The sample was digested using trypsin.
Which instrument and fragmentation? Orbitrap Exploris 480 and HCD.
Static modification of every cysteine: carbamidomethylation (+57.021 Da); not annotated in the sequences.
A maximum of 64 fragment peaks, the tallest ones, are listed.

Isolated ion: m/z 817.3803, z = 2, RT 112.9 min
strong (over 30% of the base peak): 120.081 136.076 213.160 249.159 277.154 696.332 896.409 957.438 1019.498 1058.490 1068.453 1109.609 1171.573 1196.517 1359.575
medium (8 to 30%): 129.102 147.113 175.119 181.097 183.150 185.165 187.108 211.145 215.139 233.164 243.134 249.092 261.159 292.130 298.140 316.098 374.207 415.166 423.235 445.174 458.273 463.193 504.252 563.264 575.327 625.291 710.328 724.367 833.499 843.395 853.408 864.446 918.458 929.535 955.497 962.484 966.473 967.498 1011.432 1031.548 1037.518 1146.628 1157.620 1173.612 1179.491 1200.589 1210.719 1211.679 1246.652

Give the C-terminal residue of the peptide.
Arginine (R)

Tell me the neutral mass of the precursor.
1632.746 Da, where the mass equals 2 times (m/z − 1.00728).

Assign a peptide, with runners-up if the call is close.
DVTM[Oxidation]LTNFASDTFR, probability 99%

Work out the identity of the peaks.
y1 175.119, y3 423.235, y5 625.291, y6 696.332, y7 843.395, y8 957.438, y9 1058.490, y10 1171.573, y12++ 710.328, b4 463.193, b3-H2O 298.140, b4-H2O 445.174, a2 187.108, imm F 120.081
Probably mixed in: IYYQGDWFDLCR (2+), giving b2 277.154, y4 563.264, y6 896.409, y7 1011.432, y8 1068.453, y9 1196.517, y10 1359.575